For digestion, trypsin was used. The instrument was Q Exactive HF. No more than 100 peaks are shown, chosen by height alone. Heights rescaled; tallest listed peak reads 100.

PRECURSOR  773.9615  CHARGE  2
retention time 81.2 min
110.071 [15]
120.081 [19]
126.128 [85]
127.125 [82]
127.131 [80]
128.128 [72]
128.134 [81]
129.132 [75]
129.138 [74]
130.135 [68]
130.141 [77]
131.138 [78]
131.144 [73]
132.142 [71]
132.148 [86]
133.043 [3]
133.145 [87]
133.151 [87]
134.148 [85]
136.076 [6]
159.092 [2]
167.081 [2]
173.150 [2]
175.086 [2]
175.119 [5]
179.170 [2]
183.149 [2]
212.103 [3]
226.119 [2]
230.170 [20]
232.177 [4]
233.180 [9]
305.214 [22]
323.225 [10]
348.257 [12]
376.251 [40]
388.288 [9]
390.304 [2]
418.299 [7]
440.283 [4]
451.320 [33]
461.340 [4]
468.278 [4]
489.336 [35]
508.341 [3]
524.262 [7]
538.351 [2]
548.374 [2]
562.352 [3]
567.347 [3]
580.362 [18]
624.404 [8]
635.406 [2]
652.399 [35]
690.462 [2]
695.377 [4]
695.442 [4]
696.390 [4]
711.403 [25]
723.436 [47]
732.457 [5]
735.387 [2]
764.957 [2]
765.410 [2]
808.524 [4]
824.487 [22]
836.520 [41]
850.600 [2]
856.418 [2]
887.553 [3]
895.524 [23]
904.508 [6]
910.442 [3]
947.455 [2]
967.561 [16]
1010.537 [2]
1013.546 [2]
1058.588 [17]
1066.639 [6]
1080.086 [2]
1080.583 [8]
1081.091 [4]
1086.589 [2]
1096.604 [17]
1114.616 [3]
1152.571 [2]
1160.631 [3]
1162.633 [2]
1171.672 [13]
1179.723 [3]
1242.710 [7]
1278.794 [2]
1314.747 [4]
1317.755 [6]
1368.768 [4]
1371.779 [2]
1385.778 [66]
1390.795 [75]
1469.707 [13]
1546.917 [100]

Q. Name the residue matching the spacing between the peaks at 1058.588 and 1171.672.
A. For a gap of 113.084, the match is leucine or isoleucine (L/I), with residue mass 113.084.

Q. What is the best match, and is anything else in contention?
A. [TMTpro]-ALYALMEK[TMTpro]
Chance of being right: 99%

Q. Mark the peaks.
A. 451.320 [y1+ +K[TMTpro]] | 580.362 [y2+ +E] | 711.403 [y3+ +M] | 824.487 [y4+ +L] | 895.524 [y5+ +A] | 1058.588 [y6+ +Y] | 1171.672 [y7+ +L] | 376.251 [b1+ +[TMTpro]-A] | 489.336 [b2+ +L] | 652.399 [b3+ +Y] | 723.436 [b4+ +A] | 836.520 [b5+ +L] | 967.561 [b6+ +M] | 1096.604 [b7+ +E] | 562.352 [y2-H2O+] | 348.257 [a1+] | 461.340 [a2+] | 624.404 [a3+] | 695.442 [a4+] | 808.524 [a5+] | 764.957 [parent-H2O++] | 1546.917 [parent+] | 136.076 [immonium Y] | 305.214 [intact tag] | 126.128 [reporter] | 127.125 [reporter] | 127.131 [reporter] | 128.128 [reporter] | 128.134 [reporter] | 129.132 [reporter] | 129.138 [reporter] | 130.135 [reporter] | 130.141 [reporter] | 131.138 [reporter] | 131.144 [reporter] | 132.142 [reporter] | 132.148 [reporter] | 133.145 [reporter] | 133.151 [reporter] | 134.148 [reporter]

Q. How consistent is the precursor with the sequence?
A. That is an error of -0.1 ppm, since the calculated m/z is 773.9616.